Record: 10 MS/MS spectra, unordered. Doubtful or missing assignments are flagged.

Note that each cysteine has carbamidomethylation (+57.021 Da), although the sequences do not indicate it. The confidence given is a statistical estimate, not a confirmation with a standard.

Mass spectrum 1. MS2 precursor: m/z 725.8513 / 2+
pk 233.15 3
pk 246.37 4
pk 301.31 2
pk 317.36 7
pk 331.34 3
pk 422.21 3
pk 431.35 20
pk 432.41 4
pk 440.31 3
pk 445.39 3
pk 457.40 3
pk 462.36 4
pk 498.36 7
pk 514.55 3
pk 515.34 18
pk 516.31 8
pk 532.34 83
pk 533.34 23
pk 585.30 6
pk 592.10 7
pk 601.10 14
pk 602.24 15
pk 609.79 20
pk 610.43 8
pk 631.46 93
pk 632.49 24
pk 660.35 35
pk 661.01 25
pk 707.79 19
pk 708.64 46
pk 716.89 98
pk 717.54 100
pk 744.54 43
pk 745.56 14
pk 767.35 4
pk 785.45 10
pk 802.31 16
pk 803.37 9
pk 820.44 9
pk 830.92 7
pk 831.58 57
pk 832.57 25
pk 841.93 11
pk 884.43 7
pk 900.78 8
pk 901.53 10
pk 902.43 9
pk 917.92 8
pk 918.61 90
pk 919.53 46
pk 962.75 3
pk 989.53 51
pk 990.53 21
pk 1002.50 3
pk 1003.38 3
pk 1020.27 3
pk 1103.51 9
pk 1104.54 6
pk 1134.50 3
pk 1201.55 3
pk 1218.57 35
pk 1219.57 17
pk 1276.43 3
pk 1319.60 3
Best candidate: MTNN[Deamidated]ASSIVTNAAR
Confidence: 50%
Competing matches: MTN[Deamidated]NASSIVTNAAR 50%
The fragments leave the site open.
Measured neutral mass: 1449.688 Da
Ions assigned under the best match:
ion	m/z
b2	233.15
y2	246.37
y3	317.36
y4	431.35
y4 iso1	432.41
b4	462.36
y5-NH3 or b5-H2O	515.34
y5	532.34
b5	533.34
y12-H2O 2+	601.10
b6-H2O	602.24
y12 2+	609.79
y6	631.46
y6 iso1	632.49
y13 2+	660.35
precursor-H2O 2+	716.89
y7	744.54
y7 iso1	745.56
b8	820.44
y8	831.58
y8 iso1	832.57
b9-H2O or y9-NH3	901.53
y9	918.61
y10	989.53
y10 iso1	990.53
b10-H2O	1002.50
b11	1134.50
y12	1218.57
y12 iso1	1219.57

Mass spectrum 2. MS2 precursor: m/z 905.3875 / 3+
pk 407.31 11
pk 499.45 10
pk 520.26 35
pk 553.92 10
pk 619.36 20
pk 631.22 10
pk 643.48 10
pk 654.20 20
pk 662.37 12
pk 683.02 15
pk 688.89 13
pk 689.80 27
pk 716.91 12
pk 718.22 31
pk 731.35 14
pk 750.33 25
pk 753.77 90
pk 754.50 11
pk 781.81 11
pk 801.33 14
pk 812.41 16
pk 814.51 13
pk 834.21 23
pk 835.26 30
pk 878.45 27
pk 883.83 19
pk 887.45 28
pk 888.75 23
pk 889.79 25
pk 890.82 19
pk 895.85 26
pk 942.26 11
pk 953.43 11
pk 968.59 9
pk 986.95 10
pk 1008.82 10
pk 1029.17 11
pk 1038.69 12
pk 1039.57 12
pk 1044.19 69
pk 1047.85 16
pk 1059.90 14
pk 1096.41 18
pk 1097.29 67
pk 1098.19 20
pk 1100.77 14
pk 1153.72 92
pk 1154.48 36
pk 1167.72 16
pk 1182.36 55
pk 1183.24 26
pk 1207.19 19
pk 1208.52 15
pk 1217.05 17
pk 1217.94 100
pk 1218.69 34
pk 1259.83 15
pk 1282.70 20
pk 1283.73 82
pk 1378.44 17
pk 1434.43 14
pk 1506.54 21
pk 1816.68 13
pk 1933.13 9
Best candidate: AVATGMMSGDDAAEAGAYFDYVIGAME via the M+1 peak
Confidence: 90%
Modifications: none | Chemical formula: C116H173N27O42S3 | Calculated mass: 2712.1394 Da | Intensity explained: 53% | Measured neutral mass: 2713.141 Da (M+1 peak)
Ions assigned:
ion	m/z
y4	407.31
y5	520.26
y6	619.36
b14 2+	654.20
b7	662.37
b15 2+	689.80
b16 2+	718.22
b8-H2O	731.35
b17 2+	753.77
b18 2+	835.26
y9	1044.19
b21 2+	1047.85
b22 2+	1097.29
b23 2+	1153.72
b24 2+	1182.36
b25 2+	1217.94
b26 2+	1283.73
b15	1378.44
b17	1506.54
b19	1816.68

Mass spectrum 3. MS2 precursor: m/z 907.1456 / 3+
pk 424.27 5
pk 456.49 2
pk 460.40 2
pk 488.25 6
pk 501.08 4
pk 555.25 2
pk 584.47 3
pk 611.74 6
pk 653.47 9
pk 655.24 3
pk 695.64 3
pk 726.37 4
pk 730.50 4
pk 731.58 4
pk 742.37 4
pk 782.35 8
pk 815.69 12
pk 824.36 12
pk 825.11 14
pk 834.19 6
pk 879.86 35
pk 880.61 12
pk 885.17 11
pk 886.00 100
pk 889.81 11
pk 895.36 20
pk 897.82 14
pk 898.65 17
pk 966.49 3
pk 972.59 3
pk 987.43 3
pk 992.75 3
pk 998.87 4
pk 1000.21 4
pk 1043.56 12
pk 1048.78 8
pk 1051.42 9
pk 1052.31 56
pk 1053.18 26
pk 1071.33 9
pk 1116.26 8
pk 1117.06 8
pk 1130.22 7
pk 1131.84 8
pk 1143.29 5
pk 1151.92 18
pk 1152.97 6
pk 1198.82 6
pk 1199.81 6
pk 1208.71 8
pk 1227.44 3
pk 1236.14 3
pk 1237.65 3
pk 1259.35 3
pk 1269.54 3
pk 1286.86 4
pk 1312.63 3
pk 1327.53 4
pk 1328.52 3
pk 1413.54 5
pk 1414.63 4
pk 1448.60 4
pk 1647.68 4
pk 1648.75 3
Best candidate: GM[Oxidation]VLAKPGSITPHTNFEAEVYVLTK via the M+1 peak
Confidence: 99%
Modifications: oxidation on M2 | Chemical formula: C123H196N30O37S | Calculated mass: 2717.4098 Da | Intensity explained: 31% | Measured neutral mass: 2718.415 Da (M+1 peak)
Ions assigned:
ion	m/z
y4	460.40
b5	488.25
b13 2+	653.47
y14-H2O 2+	815.69
y14 2+	824.36
b17-H2O 2+	889.81
b20 2+	1048.78
y9	1051.42
y19 2+	1052.31
y20 2+	1116.26
b21 2+	1130.22
y21 2+	1151.92
y10	1198.82
b23 2+	1236.14
b24 2+	1286.86
y11	1312.63
y12	1413.54
y12 iso1	1414.63
y14	1647.68
y14 iso1	1648.75

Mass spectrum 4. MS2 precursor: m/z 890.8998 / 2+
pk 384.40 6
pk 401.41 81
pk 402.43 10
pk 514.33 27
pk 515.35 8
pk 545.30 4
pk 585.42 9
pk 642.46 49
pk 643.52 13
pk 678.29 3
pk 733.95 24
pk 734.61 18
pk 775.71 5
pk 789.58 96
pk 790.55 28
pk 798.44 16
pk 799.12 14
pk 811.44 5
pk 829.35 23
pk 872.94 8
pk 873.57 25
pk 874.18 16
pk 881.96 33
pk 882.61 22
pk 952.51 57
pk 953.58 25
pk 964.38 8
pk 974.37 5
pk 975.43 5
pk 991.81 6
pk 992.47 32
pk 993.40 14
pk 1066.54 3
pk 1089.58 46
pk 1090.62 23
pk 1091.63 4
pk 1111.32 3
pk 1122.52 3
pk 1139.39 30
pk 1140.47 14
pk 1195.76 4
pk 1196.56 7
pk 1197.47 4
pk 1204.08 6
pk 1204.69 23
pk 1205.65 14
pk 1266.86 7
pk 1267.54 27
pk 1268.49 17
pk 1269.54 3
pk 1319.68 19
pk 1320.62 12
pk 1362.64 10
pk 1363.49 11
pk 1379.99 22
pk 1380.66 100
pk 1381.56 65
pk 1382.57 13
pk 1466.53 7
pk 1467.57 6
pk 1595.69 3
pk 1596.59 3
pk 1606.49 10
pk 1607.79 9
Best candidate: GQQ[Deamidated]FDDHYFGAIPER
Confidence: 95%
Modifications: deamidation on Q3 | Chemical formula: C80H109N21O26 | Calculated mass: 1779.7853 Da | Intensity explained: 81% | Measured neutral mass: 1779.785 Da
Ions assigned:
ion	m/z
y3-NH3	384.40
y3	401.41
y3 iso1	402.43
y4	514.33
y4 iso1	515.35
y9 2+	545.30
y5	585.42
y6	642.46
y6 iso1	643.52
y12 2+	733.95
y7	789.58
y7 iso1	790.55
y13 2+	798.44
b7-H2O	811.44
b7	829.35
precursor-H2O 2+	881.96
y8	952.51
y8 iso1	953.58
a8	964.38
b8-H2O	974.37
b8	992.47
b8 iso1	993.40
y9	1089.58
y9 iso1	1090.62
b9-NH3	1122.52
b9	1139.39
b9 iso1	1140.47
b10	1196.56
b10 iso1	1197.47
y10	1204.69
y10 iso1	1205.65
b11	1267.54
b11 iso1	1268.49
y11	1319.68
y11 iso1	1320.62
b12-H2O	1362.64
b12	1380.66
b12 iso1	1381.56
y13	1595.69
y13 iso1	1596.59

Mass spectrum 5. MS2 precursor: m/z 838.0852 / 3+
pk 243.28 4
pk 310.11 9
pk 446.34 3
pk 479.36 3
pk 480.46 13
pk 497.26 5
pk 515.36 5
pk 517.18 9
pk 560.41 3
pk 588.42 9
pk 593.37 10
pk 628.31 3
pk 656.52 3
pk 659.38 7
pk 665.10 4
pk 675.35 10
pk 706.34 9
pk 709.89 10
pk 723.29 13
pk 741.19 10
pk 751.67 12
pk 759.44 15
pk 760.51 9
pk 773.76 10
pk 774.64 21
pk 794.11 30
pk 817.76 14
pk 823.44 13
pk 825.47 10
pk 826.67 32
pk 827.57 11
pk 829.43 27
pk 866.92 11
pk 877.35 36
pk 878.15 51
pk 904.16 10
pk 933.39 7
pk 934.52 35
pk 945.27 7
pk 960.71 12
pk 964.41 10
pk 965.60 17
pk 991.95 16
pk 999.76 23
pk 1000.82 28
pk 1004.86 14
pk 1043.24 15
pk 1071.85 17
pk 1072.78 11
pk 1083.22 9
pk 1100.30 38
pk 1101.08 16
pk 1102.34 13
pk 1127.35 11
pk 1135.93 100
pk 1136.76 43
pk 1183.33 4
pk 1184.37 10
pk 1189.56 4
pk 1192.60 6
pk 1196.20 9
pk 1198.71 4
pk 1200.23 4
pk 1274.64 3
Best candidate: LEAGGSMLPDTPENLMQIIGIYK with a sodium ion in place of a proton (+21.982 Da) (unlocalised)
Confidence: 90%
Measured neutral mass: 2511.234 Da
Ions assigned:
ion	m/z
b2	243.28
y2	310.11
y4	480.46
b6	515.36
y5	593.37
b7-H2O	628.31
y6	706.34
y12 2+	709.89
b8	759.44
b15 2+	774.64
y15 2+	877.35
b17 2+	904.16
b18 2+	960.71
y8	965.60
y17 2+	999.76
y18 2+	1043.24
y19 2+	1071.85
y20 2+	1100.30
b21 2+	1102.34
y21 2+	1135.93
y10	1192.60
y22 2+	1200.23

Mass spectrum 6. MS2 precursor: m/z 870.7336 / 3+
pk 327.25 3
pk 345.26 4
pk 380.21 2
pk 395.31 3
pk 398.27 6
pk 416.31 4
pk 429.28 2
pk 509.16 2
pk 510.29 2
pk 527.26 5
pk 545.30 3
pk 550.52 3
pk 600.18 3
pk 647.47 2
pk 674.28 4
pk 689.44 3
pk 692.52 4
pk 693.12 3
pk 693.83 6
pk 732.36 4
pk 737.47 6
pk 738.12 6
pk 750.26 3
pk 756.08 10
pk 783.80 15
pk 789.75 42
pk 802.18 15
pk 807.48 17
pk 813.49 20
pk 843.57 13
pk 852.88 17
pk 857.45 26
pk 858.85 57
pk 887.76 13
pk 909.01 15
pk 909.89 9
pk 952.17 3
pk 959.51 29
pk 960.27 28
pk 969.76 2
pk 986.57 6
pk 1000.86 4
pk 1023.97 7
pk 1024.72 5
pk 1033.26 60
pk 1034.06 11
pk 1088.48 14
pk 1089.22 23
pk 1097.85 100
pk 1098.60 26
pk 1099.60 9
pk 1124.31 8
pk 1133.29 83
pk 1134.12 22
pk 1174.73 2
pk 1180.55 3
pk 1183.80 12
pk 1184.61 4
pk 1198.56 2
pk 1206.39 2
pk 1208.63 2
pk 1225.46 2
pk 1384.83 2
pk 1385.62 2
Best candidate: GDATAEM[Oxidation]TDVEGFAVLEPLHDGYR via the M+1 peak
Confidence: 99%
Modifications: oxidation on M7 | Chemical formula: C112H169N29O41S | Calculated mass: 2608.1751 Da | Intensity explained: 60% | Measured neutral mass: 2609.179 Da (M+1 peak)
Ions assigned:
ion	m/z
b4-H2O	327.25
b4	345.26
y3	395.31
b5-H2O	398.27
b5	416.31
y7 2+	429.28
b6-H2O	527.26
b6	545.30
y9 2+	550.52
b7-H2O	674.28
y13 2+	737.47
b15 2+ or y20 3+	756.08
y21 3+	789.75
y14 2+	802.18
y22 3+	813.49
y7	857.45
y16 2+	909.01
y17 2+	959.51
y8	986.57
y18-H2O 2+	1023.97
y18 2+	1033.26
y19-H2O 2+	1088.48
y19 2+	1097.85
y20-H2O 2+	1124.31
y20 2+	1133.29
y21-H2O 2+	1174.73
y10-H2O	1180.55
y21 2+	1183.80
y10	1198.56

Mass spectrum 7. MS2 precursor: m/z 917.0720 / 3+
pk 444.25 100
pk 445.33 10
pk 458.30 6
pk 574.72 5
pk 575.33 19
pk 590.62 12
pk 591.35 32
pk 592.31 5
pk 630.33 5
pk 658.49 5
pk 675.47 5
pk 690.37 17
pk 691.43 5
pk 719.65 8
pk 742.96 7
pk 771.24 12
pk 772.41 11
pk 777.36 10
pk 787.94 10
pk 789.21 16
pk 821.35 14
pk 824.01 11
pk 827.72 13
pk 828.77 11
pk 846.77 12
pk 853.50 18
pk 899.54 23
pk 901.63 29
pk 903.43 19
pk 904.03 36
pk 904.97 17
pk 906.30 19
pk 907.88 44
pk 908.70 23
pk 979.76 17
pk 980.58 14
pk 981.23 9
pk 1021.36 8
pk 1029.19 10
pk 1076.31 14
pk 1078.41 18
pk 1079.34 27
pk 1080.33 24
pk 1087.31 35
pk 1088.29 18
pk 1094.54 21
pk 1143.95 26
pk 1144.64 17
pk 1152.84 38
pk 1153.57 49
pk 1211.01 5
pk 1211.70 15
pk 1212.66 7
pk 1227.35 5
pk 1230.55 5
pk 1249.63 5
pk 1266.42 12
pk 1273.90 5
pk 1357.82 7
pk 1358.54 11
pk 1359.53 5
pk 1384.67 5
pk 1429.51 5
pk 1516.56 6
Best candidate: TTDVTGTISAFTADDGSSAEMVM[Oxidation]PGDR via the M+1 peak
Confidence: 90%
Modifications: oxidation on M23 | Chemical formula: C111H178N30O47S2 | Calculated mass: 2747.1902 Da | Intensity explained: 35% | Measured neutral mass: 2748.194 Da (M+1 peak)
Ions assigned:
ion	m/z
y4	444.25
y4 iso1	445.33
b6	575.33
y5	591.35
y5 iso1	592.31
b7-H2O	658.49
y13-H2O 2+	675.47
y6	690.37
y15 2+ or b16 2+	777.36
y7	821.35
y16 2+	827.72
y17 2+	901.63
y21 2+	1087.31
b11	1094.54
b23 2+	1152.84
y25 2+	1273.90

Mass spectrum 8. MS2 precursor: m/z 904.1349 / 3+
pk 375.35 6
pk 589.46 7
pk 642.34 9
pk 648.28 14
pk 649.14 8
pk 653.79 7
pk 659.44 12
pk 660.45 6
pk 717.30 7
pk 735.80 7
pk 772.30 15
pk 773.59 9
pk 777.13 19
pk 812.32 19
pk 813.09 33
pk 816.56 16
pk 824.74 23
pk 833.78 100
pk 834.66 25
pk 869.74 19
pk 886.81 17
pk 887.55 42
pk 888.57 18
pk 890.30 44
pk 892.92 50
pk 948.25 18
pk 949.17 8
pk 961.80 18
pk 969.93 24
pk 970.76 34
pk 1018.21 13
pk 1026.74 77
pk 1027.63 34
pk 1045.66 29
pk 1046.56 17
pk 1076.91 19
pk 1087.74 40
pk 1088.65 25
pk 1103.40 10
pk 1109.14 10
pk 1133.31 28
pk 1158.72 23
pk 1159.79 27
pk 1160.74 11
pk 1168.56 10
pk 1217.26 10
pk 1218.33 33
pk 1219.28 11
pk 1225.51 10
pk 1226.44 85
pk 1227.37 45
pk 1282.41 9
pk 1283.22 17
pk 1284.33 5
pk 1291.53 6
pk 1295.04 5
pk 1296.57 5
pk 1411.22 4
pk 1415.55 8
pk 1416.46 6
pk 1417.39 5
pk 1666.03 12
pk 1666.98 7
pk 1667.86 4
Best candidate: MQGKN[Deamidated]VLCLPGTDHASIAVQSILEK
Confidence: 70%
Competing matches: MQ[Deamidated]GKNVLCLPGTDHASIAVQSILEK 15%; another sequence or form 15%
The fragments leave the site open.
Measured neutral mass: 2709.383 Da
Ions assigned under the best match:
ion	m/z
y5	589.46
y12 2+	648.28
b6	659.44
b6 iso1	660.45
y6	717.30
b7	772.30
b14 2+	777.13
y7	816.56
y16-H2O 2+	824.74
y16 2+	833.78
y8	887.55
y8 iso1	888.57
y17 2+	890.30
b18 2+	948.25
y18 2+	969.93
y19 2+	1026.74
b9	1045.66
b9 iso1	1046.56
y10	1087.74
y10 iso1	1088.65
y11	1158.72
y23-H2O 2+	1217.26
b23 2+	1218.33
y23 2+	1226.44
b13	1415.55
b13 iso1	1416.46
y16	1666.03
y16 iso1	1666.98

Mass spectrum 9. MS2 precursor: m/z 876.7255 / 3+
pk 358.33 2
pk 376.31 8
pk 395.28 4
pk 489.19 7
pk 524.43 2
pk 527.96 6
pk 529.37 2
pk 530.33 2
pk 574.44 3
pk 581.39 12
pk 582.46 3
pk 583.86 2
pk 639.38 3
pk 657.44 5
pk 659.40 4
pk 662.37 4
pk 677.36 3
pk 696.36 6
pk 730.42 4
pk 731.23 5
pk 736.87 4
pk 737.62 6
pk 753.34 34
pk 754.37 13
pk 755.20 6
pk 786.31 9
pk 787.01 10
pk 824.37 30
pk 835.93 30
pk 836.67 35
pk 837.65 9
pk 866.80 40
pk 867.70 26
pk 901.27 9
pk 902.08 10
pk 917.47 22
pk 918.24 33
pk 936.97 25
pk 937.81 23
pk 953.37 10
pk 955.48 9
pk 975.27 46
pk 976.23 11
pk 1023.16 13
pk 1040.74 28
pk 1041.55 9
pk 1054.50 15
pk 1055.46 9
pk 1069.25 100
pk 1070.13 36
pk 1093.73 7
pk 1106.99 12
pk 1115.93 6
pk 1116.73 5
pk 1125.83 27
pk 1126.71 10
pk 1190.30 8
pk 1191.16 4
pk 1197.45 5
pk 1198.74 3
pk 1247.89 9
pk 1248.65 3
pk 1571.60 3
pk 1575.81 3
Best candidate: MDELGMDYPLHLGVTEAGDGEYGR via the M+3 peak
Confidence: 99%
Modifications: none | Chemical formula: C112H169N29O40S2 | Calculated mass: 2624.1523 Da | Intensity explained: 61% | Measured neutral mass: 2627.155 Da (M+3 peak)
Ions assigned:
ion	m/z
y3	395.28
b4	489.19
y10 2+	527.96
y5	581.39
y5 iso1	582.46
y13 2+	662.37
b6	677.36
y6	696.36
b13 2+	736.87
y7	753.34
y7 iso1	754.37
b14 2+	786.31
y8	824.37
y16 2+	835.93
b16 2+	901.27
y17 2+	917.47
b17 2+	936.97
y9	953.37
b8	955.48
y18 2+	975.27
b19 2+	1023.16
y19 2+	1040.74
y10	1054.50
y10 iso1	1055.46
y20 2+	1069.25
b21-H2O 2+	1106.99
b21 2+	1115.93
y21 2+	1125.83
y22 2+	1190.30
b22 2+	1197.45
y23 2+	1247.89
b14	1571.60

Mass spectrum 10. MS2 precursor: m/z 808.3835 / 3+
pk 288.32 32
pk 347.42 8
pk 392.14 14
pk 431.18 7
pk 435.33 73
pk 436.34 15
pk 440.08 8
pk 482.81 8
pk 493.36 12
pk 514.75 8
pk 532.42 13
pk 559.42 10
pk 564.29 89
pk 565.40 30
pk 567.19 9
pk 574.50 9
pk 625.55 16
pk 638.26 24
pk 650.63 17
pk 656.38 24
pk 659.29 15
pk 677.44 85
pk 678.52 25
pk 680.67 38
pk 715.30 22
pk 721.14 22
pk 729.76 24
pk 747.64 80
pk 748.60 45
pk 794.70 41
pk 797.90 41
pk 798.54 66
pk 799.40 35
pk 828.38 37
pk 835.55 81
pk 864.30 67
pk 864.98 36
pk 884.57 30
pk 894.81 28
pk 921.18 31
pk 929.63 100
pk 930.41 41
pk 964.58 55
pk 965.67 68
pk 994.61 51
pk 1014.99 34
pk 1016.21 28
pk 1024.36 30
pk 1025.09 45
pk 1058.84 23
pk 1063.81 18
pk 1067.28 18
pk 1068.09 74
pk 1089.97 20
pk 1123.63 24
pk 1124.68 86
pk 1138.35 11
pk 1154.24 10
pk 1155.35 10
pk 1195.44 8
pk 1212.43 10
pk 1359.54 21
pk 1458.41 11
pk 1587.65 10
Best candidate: MLFTYGDTPEGM[Oxidation]VESALEFIR via the M+1 peak
Confidence: 99%
Modifications: oxidation on M12 | Chemical formula: C108H164N24O35S2 | Calculated mass: 2421.1232 Da | Intensity explained: 59% | Measured neutral mass: 2422.129 Da (M+1 peak)
Ions assigned:
ion	m/z
y2	288.32
b3	392.14
y3	435.33
y3 iso1	436.34
y8 2+	482.81
b4	493.36
y9 2+	532.42
y4	564.29
y4 iso1	565.40
y11-H2O 2+	625.55
b5	656.38
y5	677.44
y5 iso1	678.52
b12 2+	680.67
b13-H2O 2+	721.14
b13 2+	729.76
y13 2+	747.64
b14 2+	794.70
y14 2+	797.90
b7	828.38
y7	835.55
b17-H2O 2+	921.18
y8	964.58
y17 2+	965.67
b18 2+	994.61
y9	1063.81
b19 2+	1068.09
y19 2+	1089.97
b20 2+	1124.68
b12	1359.54
b14	1587.65

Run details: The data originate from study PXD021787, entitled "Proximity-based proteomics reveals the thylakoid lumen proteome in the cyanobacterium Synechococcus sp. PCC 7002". The study covers Synechococcus sp. and Picosynechococcus sp. PCC 7002. APEX2 proximity labelling was used to map the thylakoid lumen proteome of the cyanobacterium Synechococcus sp. PCC 7002. Biotinylated proteins from cells expressing lumen-targeted PsbU-APEX2 were compared with those from cells expressing cytoplasmic GFP-APEX2 (two independent samples each) by label-free proteomics. In vivo biotin-phenol/H2O2 labelling, bead-beating lysis in RIPA buffer, streptavidin bead enrichment, on-bead trypsin digestion, STAGE-tip desalting; nanoLC on BEH C18 with a 160 min gradient, Q Exactive HF-X top-12 DDA; MaxQuant LFQ. Proteins were proteolysed with trypsin. The instrument in this experiment was Q Exactive HF-X. Fragment masses are of low resolution, good to about 0.5 m/z.